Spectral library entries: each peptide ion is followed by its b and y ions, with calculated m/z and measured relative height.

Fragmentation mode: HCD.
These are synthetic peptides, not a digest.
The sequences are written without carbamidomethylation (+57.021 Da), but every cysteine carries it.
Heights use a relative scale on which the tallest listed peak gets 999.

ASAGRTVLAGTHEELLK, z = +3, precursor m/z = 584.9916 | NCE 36
<147.113, 404> = y1+
<159.076, 101> = b2+
<260.197, 125> = y2+
<322.180, 21> = b7++
<373.281, 57> = y3+
<384.716, 207> = y6++
<435.240, 62> = y7++
<443.236, 40> = b5+
<463.751, 43> = y8++
<499.269, 59> = y9++
<502.324, 89> = y4+
<544.284, 84> = b6+
<561.804, 195> = b12++
<626.326, 450> = b13++
<631.366, 162> = y5+
<643.352, 328> = b7+
<690.847, 999> = b14++
<747.389, 257> = b15++
<756.436, 271> = b8+
<762.431, 41> = y14++
<768.425, 164> = y6+
<797.949, 125> = y15++
<803.931, 37> = b16++
<827.473, 169> = b9+
<841.465, 124> = y16++
<869.473, 43> = y7+
<884.495, 166> = b10+
<926.494, 138> = y8+
<985.543, 249> = b11+
<997.531, 120> = y9+
<1110.615, 40> = y10+

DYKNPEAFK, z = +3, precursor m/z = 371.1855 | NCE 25
<147.113, 428> = y1+
<183.113, 12> = y3++
<261.121, 10> = b4++
<279.098, 78> = b2+
<294.181, 298> = y2+
<296.160, 999> = y5++
<309.648, 9> = b5++
<353.182, 9> = y6++
<365.218, 883> = y3+
<374.169, 11> = b6++
<407.193, 147> = b3+
<417.229, 562> = y7++
<494.261, 239> = y4+
<498.761, 40> = y8++
<521.235, 523> = b4+
<591.314, 335> = y5+
<618.288, 65> = b5+
<705.357, 190> = y6+
<747.331, 12> = b6+
<818.368, 8> = b7+

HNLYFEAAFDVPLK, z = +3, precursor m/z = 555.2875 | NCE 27
<147.113, 100> = y1+
<252.109, 118> = b2+
<260.197, 28> = y2+
<264.632, 23> = b4++
<338.166, 72> = b5++
<357.250, 729> = y3+
<359.710, 202> = y6++
<365.193, 168> = b3+
<395.229, 50> = y7++
<402.687, 213> = b6++
<430.747, 28> = y8++
<438.206, 170> = b7++
<456.318, 326> = y4+
<473.725, 34> = b8++
<528.257, 695> = b4+
<568.803, 14> = y10++
<571.345, 520> = y5+
<604.772, 12> = b10++
<675.325, 579> = b5+
<718.413, 999> = y6+
<789.451, 629> = y7+
<804.367, 842> = b6+
<860.488, 445> = y8+
<875.405, 445> = b7+
<946.442, 215> = b8+
<989.530, 77> = y9+
<1136.599, 13> = y10+
<1208.537, 50> = b10+

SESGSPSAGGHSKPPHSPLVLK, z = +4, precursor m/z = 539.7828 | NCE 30
<147.113, 127> = y1+
<217.082, 487> = b2+
<260.197, 43> = y2+
<304.114, 40> = b3+
<448.167, 10> = b5+
<455.213, 12> = b15+++
<485.281, 15> = y14+++
<494.303, 165> = y9++
<508.960, 27> = y15+++
<537.970, 39> = y16+++
<558.350, 13> = y10++
<569.402, 40> = y5+
<570.321, 999> = y17+++
<599.332, 218> = y18+++
<601.866, 30> = y11++
<618.339, 107> = y19+++
<647.350, 541> = y20+++
<656.434, 32> = y6+
<670.396, 27> = y12++
<698.907, 34> = y13++
<727.417, 114> = y14++
<762.936, 74> = y15++
<806.452, 104> = y16++
<854.978, 238> = y17++
<890.546, 17> = y8+
<898.494, 37> = y18++
<987.599, 67> = y9+

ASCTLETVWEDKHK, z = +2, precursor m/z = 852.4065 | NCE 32
<147.113, 107> = y1+
<159.076, 81> = b2+
<284.172, 595> = y2+
<412.267, 303> = y3+
<420.155, 135> = b4+
<527.294, 282> = y4+
<656.336, 278> = y5+
<773.372, 135> = y12++
<842.416, 999> = y6+
<941.484, 561> = y7+
<1042.532, 748> = y8+
<1171.574, 740> = y9+
<1284.658, 413> = y10+

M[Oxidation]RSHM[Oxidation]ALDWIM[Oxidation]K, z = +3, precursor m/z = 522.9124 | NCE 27
<147.113, 223> = y1+
<264.621, 422> = b4++
<294.148, 294> = y2+
<338.139, 919> = b5++
<373.657, 999> = b6++
<391.176, 24> = b3+
<407.232, 95> = y3+
<430.199, 243> = b7++
<487.713, 642> = b8++
<520.251, 152> = y8++
<528.235, 634> = b4+
<580.752, 536> = b9++
<593.312, 270> = y4+
<632.297, 20> = y10++
<637.294, 252> = b10++
<675.270, 29> = b5+
<708.339, 430> = y5+
<710.347, 36> = y11++
<710.812, 146> = b11++
<746.307, 31> = b6+
<821.423, 322> = y6+
<892.460, 303> = y7+
<974.418, 62> = b8+
<1039.495, 39> = y8+
<1160.498, 30> = b9+

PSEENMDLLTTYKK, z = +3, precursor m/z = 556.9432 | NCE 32
<147.113, 616> = y1+
<185.092, 245> = b2+
<275.208, 184> = y2+
<314.135, 86> = b3+
<377.229, 102> = y6++
<433.771, 98> = y7++
<443.177, 182> = b4+
<539.319, 318> = y4+
<556.805, 940> = y9++
<640.366, 999> = y5+
<742.869, 153> = y12++
<753.451, 426> = y6+
<786.385, 331> = y13++
<803.288, 540> = b7+
<866.535, 205> = y7+
<916.372, 112> = b8+
<981.562, 156> = y8+

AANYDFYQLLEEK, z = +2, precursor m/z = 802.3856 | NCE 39
<143.081, 999> = b2+
<147.113, 449> = y1+
<257.124, 804> = b3+
<276.155, 559> = y2+
<405.198, 616> = y3+
<420.188, 113> = b4+
<518.282, 852> = y4+
<631.366, 579> = y5+
<759.425, 242> = y6+
<922.488, 343> = y7+
<1069.556, 233> = y8+
<1184.583, 272> = y9+
<1347.647, 32> = y10+